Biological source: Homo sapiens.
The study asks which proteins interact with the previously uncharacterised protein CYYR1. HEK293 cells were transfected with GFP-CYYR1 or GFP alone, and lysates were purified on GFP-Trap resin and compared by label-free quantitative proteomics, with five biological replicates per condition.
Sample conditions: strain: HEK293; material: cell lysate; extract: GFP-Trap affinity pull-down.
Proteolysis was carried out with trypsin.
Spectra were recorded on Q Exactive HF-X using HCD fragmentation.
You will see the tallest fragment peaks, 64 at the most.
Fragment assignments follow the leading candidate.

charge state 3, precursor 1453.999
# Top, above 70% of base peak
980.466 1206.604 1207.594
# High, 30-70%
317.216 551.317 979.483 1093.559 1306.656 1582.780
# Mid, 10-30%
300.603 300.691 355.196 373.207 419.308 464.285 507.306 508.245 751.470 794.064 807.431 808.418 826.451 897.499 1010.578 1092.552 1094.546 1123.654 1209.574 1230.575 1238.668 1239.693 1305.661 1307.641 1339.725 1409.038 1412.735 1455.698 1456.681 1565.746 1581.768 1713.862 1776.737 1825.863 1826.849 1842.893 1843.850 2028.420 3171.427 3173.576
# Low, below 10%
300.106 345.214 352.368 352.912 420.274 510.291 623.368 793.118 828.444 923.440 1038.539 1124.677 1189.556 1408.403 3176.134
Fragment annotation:
1206.604 y11
979.483 y9
551.317 y5
317.216 y3
355.196 b4-H2O
464.285 y4
1010.578 b10
1305.661 y12
1092.552 y10
826.451 b8
1238.668 b12
1123.654 b11
897.499 b9
1581.768 y14
807.431 y7
1842.893 b17
1825.863 b17-NH3
373.207 b4
1339.725 b13
1713.862 b16
1189.556 y11-NH3
510.291 int PEVAL
Top candidate: TASIKPEVALLDTQDMENM(+15.99)SDDDGWEFVNLGDQQSFGIK, 85%; or none of these, 15%
Modifications: oxidation on M19
Molecular formula: C187H287N47O69S2
Bonds covered: 18 of 38
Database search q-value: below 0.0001
Source protein: Importin-5 (IPO5, O00410)
Position in protein: 633-671
Neutral mass: 4358.975 Da